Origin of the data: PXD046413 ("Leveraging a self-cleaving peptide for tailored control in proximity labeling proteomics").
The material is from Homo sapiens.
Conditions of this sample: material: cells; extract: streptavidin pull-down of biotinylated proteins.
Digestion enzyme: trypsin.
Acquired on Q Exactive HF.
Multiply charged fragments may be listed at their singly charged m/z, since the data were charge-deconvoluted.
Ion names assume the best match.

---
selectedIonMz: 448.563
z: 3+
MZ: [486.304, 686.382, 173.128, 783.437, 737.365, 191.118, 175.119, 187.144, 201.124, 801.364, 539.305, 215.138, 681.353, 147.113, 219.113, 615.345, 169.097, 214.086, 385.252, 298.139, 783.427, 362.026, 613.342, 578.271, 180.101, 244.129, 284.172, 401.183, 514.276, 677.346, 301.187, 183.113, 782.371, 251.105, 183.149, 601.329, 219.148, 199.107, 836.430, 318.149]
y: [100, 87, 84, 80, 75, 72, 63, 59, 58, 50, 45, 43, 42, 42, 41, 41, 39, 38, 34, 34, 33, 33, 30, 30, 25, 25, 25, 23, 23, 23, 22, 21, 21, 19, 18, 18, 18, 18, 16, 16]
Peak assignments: 175.119 [y1 +R], 539.305 [y5], 801.364 [y7 +DM[Oxidation]], 401.183 [y7^2], 244.129 [b3 +SGV], 737.365 [y7-CH4SO], 836.430 [y8-CH4SO]
Peptide call: SGVVTVDM[Oxidation]GGHIR
Certainty: 90%
Competing matches: -
Modified residues: oxidation on M8
Molecular formula: C55H94N18O19S
Backbone bonds with an ion: 4 of 12
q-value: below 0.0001
Source protein: von Willebrand factor A domain-containing protein 8 (VWA8, A3KMH1)
Position in protein: 1497-1509
Species: Homo sapiens
Measured neutral mass: 1342.667 Da
Order taken from the database: S1-V3, V4-V6, D7-M8, G9-I12